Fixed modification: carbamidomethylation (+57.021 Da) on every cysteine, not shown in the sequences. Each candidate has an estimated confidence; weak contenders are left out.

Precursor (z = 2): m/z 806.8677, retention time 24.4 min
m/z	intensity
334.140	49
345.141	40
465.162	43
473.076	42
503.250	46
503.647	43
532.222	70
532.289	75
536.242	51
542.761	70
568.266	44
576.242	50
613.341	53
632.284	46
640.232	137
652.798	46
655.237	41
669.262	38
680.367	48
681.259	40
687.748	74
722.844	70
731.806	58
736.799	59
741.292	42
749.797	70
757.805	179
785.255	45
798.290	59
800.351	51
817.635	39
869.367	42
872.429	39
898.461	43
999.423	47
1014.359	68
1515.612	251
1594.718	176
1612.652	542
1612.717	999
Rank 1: TNEQMHQLVAAY(+79.97)K
Conf.: 90%
Modified residues: phosphorylation on Y12
Error: +5.7 ppm
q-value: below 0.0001
Precursor neutral mass: 1611.721 Da
Explained peaks: 345.141 (b3); 532.222 (y4); 568.266 (b10-NH3++); 741.292 (b6); 869.367 (b7); 872.429 (y7); 1612.717 (p)

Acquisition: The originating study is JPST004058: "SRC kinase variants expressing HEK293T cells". The sample derives from Homo sapiens. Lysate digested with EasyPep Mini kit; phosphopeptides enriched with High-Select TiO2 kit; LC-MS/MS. Recorded for this sample: strain: HEK293T; material: cell lysate; extract: TiO2 phosphopeptide enrichment. Protein cleavage by trypsin.